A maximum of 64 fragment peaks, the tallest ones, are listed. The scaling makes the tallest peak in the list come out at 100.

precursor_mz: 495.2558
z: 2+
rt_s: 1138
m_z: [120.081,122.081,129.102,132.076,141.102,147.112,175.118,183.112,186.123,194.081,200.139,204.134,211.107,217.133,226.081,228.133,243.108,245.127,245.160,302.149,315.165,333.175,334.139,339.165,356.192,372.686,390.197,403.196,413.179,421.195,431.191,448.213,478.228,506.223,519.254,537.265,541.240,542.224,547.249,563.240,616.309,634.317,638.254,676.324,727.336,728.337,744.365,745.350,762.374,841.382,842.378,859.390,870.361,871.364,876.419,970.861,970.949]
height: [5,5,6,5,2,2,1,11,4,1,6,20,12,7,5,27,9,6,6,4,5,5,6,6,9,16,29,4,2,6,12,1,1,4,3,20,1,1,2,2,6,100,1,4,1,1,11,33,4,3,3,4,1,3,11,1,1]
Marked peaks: 147.112 y(1) +K; 204.134 y(2) +G; 333.175 y(3) +E; 390.197 y(4) +G; 537.265 y(5) +F; 634.317 y(6) +P; 762.374 y(7) +Q; 876.419 y(8) +N; 228.133 b(2) +LN; 356.192 b(3) +Q; 129.102 y(1)-H2O; 186.123 y(2)-H2O; 315.165 y(3)-H2O; 519.254 y(5)-H2O; 616.309 y(6)-H2O; 744.365 y(7)-H2O; 745.350 y(7)-NH3; 372.686 y(7)-H2O^2; 859.390 y(8)-NH3; 211.107 b(2)-NH3; 339.165 b(3)-NH3; 200.139 a(2); 217.133 internal PF-CO; 243.108 internal NQ; 245.127 internal PF; 302.149 internal PFG; 334.139 internal FGE; 431.191 internal PFGE; 120.081 imm(F)
ID: LNQPFGEGK, near certain
Modified residues: none
Molecular formula: C44H68N12O14
Theoretical neutral mass: 988.4978 Da
Precursor mass error: -0.8 ppm
Share of listed intensity explained: 83%
Protein: MORN repeat-containing protein (SS50377_17979, V6LDT1)
Species: Spironucleus salmonicida
Residues whose order the peaks leave open: none

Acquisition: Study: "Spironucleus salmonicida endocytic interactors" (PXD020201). In terms of species, the sample is from Spironucleus salmonicida. The enzyme used for digestion was trypsin. The experiment used Orbitrap Fusion Lumos as its mass spectrometer.